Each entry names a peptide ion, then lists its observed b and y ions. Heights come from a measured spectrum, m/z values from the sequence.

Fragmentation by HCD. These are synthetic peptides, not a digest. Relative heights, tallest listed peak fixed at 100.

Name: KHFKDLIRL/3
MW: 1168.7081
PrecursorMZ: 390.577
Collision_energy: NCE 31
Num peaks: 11
132.1019 13 y1
266.1612 13 b2
288.2030 60 y2
401.2871 94 y3
413.2296 13 b3
452.7844 7 y7++
514.3712 89 y4
521.3138 32 y8++
629.3981 100 y5
757.4930 61 y6
904.5615 46 y7

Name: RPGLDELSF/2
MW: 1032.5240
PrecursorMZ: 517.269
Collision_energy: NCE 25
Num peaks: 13
166.0863 60 y1
253.1183 72 y2
254.1611 3 b2
334.6718 4 b6++
366.2024 3 y3
391.2138 11 b7++
424.2667 3 b4
434.7298 33 b8++
495.2449 1 y4
539.2936 5 b5
668.3362 35 b6
781.4203 100 b7
868.4523 73 b8

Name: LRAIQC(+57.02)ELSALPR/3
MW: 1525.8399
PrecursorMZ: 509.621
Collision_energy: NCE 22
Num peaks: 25
175.1190 1 y1
270.1924 2 b2
272.1717 16 y2
291.6897 5 b5++
328.7081 6 y6++
371.7051 8 b6++
385.2558 15 y3
436.2263 41 b7++
454.3136 9 b4
456.2929 30 y4
473.2448 4 y8++
492.7684 19 b8++
536.2844 12 b9++
537.2740 4 y9++
543.3250 100 y5
571.8030 2 b10++
582.3722 19 b5
628.3450 1 b11++
656.4090 37 y6
742.4028 6 b6
785.4516 6 y7
871.4454 34 b7
945.4822 5 y8
984.5295 6 b8
1142.5986 1 b10

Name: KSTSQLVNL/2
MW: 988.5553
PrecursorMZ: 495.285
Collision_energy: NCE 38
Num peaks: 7
132.1019 54 y1
246.1448 49 y2
317.1819 5 b3
532.2725 76 b5
645.3566 100 b6
744.4250 28 b7
858.4680 10 b8

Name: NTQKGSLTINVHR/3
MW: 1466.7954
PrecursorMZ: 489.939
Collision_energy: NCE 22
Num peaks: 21
175.1190 13 y1
216.0979 13 b2
263.1483 13 y4++
312.1779 27 y2
319.6903 33 y5++
370.2141 27 y6++
411.2463 27 y3
415.7220 27 b8++
472.2640 7 b9++
498.7829 20 y9++
525.2892 100 y4
529.2855 20 b10++
562.8304 13 y10++
616.3049 13 b6
626.8597 40 y11++
638.3733 40 y5
647.3491 7 b12++
677.3835 13 y12++
729.3890 20 b7
739.4210 20 y6
830.4366 40 b8

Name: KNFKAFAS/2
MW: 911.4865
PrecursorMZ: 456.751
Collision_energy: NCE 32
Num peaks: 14
106.0499 92 y1
177.0870 100 y2
243.1452 28 b2
295.1765 12 b5++
324.1554 12 y3
368.7107 28 b6++
404.2292 16 b7++
518.3085 36 b4
523.2875 60 y5
589.3456 52 b5
670.3559 60 y6
736.4141 24 b6
784.3988 68 y7
807.4512 16 b7

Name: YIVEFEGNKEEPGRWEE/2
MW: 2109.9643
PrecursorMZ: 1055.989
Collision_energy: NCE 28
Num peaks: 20
277.1547 46 b2
376.2231 15 b3
505.2657 8 b4
652.3341 8 b5
773.3577 100 y6
781.3767 8 b6
803.8602 31 y13++
824.9019 15 b14++
868.3815 31 y14++
902.4003 31 y7
917.9158 92 y15++
974.4578 15 y16++
982.4629 46 b16++
1031.4429 23 y8
1209.5786 15 b10
1330.6022 38 y11
1338.6212 38 b11
1459.6448 23 y12
1606.7133 23 y13
1735.7559 8 y14

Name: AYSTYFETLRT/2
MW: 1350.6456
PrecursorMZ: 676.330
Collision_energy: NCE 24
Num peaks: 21
120.0655 1 y1
235.1077 62 b2
276.1666 14 y2
322.1397 19 b3
389.2507 9 y3
423.1874 8 b4
465.2400 7 y7++
490.2984 22 y4
515.7639 2 y8++
559.2798 7 y9++
586.2507 8 b5
616.8010 10 b10++
619.3409 36 y5
640.8115 3 y10++
733.3192 2 b6
766.4094 99 y6
862.3618 1 b7
929.4727 56 y7
963.4094 1 b8
1030.5204 37 y8
1117.5524 100 y9

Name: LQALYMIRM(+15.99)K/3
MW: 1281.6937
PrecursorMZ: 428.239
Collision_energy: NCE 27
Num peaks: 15
147.1128 11 y1
242.1499 33 b2
282.1703 1 y4++
294.1482 3 y2
313.1870 13 b3
347.6906 7 y5++
429.2222 53 y6++
450.2493 12 y3
485.7643 24 y7++
521.2828 100 y8++
563.3334 22 y4
585.3121 27 y9++
694.3738 31 y5
857.4372 32 y6
970.5212 6 y7

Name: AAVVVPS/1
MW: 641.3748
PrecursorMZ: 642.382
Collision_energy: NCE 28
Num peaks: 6
203.1026 14 y2
242.1499 10 b3
302.1711 9 y3
341.2183 100 b4
440.2867 79 b5
537.3395 1 b6

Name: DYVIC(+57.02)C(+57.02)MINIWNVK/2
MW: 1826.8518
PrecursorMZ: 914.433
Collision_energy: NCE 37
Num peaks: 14
147.1128 10 y1
246.1812 10 y2
279.0975 100 b2
360.2242 20 y3
378.1660 36 b3
491.2500 4 b4
546.3035 37 y4
659.3875 9 y5
773.4304 15 y6
886.5145 9 y7
1017.5550 8 y8
1177.5857 7 y9
1337.6163 6 y10
1450.7003 3 y11

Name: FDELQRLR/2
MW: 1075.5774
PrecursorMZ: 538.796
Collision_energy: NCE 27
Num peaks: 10
175.1190 16 y1
263.1026 8 b2
288.2030 4 y2
343.2270 12 y5++
392.1452 7 b3
407.7483 100 y6++
465.2618 4 y7++
572.3627 2 y4
789.3890 5 b6
902.4730 8 b7